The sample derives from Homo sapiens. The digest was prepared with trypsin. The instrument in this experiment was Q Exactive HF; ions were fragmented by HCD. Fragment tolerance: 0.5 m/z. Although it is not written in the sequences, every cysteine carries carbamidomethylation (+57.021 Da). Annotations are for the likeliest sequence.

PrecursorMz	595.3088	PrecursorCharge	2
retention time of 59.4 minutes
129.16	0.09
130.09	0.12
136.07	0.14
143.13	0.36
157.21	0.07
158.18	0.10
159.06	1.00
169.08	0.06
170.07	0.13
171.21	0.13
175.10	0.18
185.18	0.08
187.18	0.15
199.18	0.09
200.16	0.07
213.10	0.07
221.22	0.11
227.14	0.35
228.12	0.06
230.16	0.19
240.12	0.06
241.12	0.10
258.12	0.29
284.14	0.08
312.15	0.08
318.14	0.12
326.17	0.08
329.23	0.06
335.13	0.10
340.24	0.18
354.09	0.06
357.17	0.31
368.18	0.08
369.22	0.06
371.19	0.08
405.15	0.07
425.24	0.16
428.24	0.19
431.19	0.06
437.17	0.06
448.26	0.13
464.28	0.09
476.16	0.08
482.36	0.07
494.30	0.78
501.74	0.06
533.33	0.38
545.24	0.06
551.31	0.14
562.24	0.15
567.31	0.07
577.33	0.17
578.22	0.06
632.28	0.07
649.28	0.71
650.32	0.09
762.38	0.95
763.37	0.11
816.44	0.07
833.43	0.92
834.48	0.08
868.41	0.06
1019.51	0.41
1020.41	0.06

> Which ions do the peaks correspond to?
mz,ion
175.10,y1 +R
335.13,y2 +C
448.26,y3 +L
562.24,y4 +N
649.28,y5 +S
762.38,y6 +L
833.43,y7 +A
1019.51,y8 +W
357.17,b3 +AVW
428.24,b4 +A
158.18,y1-17
318.14,y2-17
431.19,y3-17
545.24,y4-17
632.28,y5-17
816.44,y7-17
143.13,a2
329.23,a3
159.06,immonium W
650.32,y5 iso1
763.37,y6 iso1
834.48,y7 iso1
1020.41,y8 iso1

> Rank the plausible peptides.
AVWALSNLCR
Reliability: 0.99
Not ruled out: none